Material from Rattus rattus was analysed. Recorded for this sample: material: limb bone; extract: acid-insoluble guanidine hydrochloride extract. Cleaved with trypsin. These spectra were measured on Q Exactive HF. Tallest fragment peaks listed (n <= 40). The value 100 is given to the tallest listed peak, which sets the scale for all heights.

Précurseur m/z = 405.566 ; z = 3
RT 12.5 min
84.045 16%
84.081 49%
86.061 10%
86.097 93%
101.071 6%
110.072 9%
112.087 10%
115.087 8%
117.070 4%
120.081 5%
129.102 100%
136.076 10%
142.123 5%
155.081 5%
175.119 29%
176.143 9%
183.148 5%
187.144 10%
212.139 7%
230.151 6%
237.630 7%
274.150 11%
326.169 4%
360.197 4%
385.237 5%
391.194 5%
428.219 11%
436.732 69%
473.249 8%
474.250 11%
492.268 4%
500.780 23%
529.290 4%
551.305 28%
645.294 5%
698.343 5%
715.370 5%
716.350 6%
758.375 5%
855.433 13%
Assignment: ITKPLDRSER
Estimated confidence: very strong, 99%
Could also be: none in contention
Modified residues: none
Elemental formula: C51H91N17O17
Theoretical neutral mass: 1213.6779 Da
Matched intensity: 64%
Bond coverage: 6 of 9
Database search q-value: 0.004
Measured neutral mass: 1213.676 Da
Order taken from the database: P4-D6, S8-E9
Interpreted peaks: {"84.045": "imm E-H2O", "84.081": "imm K-NH3", "86.097": "imm L/I", "112.087": "imm R-NH3", "175.119": "y1", "187.144": "a2", "212.139": "int. TK-H2O", "230.151": "int. TK", "274.150": "y4++", "326.169": "int. PLD", "391.194": "y3", "428.219": "y7-NH3++", "436.732": "y7++", "492.268": "y8-NH3++", "500.780": "y8++", "551.305": "y9++", "645.294": "y5-NH3", "698.343": "int. PLDRSE", "758.375": "y6-NH3", "855.433": "y7-NH3"}